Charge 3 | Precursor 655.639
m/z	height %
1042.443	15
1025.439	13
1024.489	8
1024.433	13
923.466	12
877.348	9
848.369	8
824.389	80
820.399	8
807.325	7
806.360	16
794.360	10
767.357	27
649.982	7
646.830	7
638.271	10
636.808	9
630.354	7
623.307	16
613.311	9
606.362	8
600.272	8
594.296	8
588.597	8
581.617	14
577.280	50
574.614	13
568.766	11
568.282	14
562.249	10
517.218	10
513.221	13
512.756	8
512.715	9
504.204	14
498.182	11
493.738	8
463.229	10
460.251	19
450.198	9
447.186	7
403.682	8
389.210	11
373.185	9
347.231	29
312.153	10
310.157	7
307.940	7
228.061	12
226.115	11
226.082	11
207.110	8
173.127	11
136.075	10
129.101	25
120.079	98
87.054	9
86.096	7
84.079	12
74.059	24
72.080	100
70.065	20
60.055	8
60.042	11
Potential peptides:
1. FSTNENTFTVGGSYAVDR (very high, 99%)
Modified residues: none
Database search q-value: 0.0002
Protein match: Mitochondrial outer membrane protein porin 2 (L484_009397, W9RIY9)
Location: 206-223
Observed mass: 1963.895 Da
Annotated peaks: [(72.080, "imm(V)"), (74.059, "imm(T)"), (87.054, "imm(N)"), (120.079, "imm(F)"), (136.075, "imm(Y)"), (207.110, "a2"), (389.210, "y3"), (450.198, "b4"), (460.251, "y4"), (512.756, "y10^2"), (577.280, "y11-H2O^2"), (623.307, "y5"), (636.808, "y12^2"), (767.357, "y7"), (806.360, "y15-H2O^2"), (824.389, "y8"), (923.466, "y9"), (1024.433, "b9-H2O"), (1024.489, "y10"), (1025.439, "b9-NH3"), (1042.443, "b9")]

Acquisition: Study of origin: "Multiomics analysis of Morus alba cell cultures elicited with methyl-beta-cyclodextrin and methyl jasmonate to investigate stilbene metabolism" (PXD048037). The sample derives from Morus alba. Experimental condition: material: suspension culture cells; extract: total protein, phenol extraction, tryptic digest. Proteins were cut into peptides with trypsin. Fragmentation was carried out by CID, with 6550 iFunnel Q-TOF LC/MS as the instrument.